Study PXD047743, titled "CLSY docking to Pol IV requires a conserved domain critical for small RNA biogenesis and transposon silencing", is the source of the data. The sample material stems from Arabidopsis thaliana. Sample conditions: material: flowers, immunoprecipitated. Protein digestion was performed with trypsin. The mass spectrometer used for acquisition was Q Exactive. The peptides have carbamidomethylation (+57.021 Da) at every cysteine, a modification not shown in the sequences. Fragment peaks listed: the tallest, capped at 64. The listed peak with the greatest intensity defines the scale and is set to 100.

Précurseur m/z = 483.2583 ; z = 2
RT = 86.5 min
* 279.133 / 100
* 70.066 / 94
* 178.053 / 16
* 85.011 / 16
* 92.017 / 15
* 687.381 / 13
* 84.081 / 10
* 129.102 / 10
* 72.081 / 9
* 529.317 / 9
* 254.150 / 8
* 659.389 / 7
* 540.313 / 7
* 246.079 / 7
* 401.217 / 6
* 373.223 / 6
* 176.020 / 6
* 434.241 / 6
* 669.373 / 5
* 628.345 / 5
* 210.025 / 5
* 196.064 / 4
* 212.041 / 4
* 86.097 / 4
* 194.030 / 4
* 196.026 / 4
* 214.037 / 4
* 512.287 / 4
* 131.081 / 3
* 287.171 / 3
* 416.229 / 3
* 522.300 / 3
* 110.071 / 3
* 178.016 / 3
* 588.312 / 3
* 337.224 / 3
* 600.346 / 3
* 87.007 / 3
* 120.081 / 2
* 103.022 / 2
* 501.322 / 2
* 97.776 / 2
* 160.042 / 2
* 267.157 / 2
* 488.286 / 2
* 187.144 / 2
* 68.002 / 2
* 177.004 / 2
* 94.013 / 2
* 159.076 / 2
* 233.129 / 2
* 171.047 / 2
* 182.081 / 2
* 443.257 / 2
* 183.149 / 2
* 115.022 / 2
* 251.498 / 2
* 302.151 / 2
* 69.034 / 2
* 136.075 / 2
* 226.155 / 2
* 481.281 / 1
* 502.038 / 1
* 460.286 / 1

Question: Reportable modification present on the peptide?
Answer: No, there is none to report.

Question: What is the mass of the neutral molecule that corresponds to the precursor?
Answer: It is 964.502 Da, since (m/z − 1.00728) × 2 gives that value.

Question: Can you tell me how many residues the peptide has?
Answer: Number of residues: 9.

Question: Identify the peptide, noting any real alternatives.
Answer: SAKFPGVPY
Conf.: 0.98

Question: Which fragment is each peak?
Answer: 70.066 imm. P, 72.081 imm. V, 84.081 imm. K-NH3, 120.081 imm. F, 131.081 a2, 136.075 imm. Y, 159.076 b2, 182.081 y1, 254.150 internal PGV, 279.133 y2, 287.171 b3, 302.151 internal FPG, 373.223 internal KFP, 401.217 internal FPGV, 416.229 b4-H2O, 434.241 b4, 588.312 b6, 659.389 a7, 669.373 b7-H2O, 687.381 b7

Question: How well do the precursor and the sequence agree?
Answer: m/z (calc) = 483.2582; error = +0.2 ppm.